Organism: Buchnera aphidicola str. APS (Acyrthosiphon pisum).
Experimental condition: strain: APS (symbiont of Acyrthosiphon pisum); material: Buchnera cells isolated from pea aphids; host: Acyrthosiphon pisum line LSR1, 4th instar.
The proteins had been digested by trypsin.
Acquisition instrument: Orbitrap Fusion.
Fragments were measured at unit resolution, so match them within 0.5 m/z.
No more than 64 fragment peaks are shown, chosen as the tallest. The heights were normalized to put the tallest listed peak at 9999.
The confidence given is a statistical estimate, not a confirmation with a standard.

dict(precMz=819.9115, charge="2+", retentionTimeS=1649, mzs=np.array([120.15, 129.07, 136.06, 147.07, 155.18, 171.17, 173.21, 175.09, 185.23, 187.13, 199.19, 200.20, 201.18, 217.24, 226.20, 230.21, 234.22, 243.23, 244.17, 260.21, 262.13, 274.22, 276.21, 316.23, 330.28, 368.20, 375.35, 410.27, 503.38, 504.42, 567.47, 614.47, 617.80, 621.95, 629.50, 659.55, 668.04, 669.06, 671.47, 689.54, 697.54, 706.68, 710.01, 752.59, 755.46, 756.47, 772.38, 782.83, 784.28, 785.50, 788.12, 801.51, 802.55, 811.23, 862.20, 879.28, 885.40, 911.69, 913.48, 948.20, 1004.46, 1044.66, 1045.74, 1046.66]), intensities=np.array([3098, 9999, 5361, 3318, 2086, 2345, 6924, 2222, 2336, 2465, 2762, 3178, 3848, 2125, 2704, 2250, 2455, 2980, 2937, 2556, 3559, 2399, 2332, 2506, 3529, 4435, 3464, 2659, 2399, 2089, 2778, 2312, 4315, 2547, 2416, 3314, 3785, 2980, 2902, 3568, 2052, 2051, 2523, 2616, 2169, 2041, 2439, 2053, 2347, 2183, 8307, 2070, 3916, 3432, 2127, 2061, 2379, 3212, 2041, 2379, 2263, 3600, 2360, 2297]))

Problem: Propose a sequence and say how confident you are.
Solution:
1. YGM[Oxidation]NLNQIADKIDK (high)

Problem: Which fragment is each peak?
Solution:
- y1+ +K, 147.07
- y2+ +D, 262.13
- y3+ +I, 375.35
- y4+ +K, 503.38
- y6+ +AD, 689.54
- y7+ +I, 802.55
- y9+ +NQ, 1044.66
- y12++ +M[Oxidation]NL, 710.01
- b3+ +YGM[Oxidation], 368.20
- y6-H2O+, 671.47
- b9-NH3+, 1004.46
- p-H2O++, 811.23
- y9+ 13C, 1045.74

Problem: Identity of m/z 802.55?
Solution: The peak at m/z 802.55 is the ion y7+, which here means the last 7 residues (IADKIDK), charge 1+.

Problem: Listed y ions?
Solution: y1, y2, y3, y4, y6, y7, y9 and y12.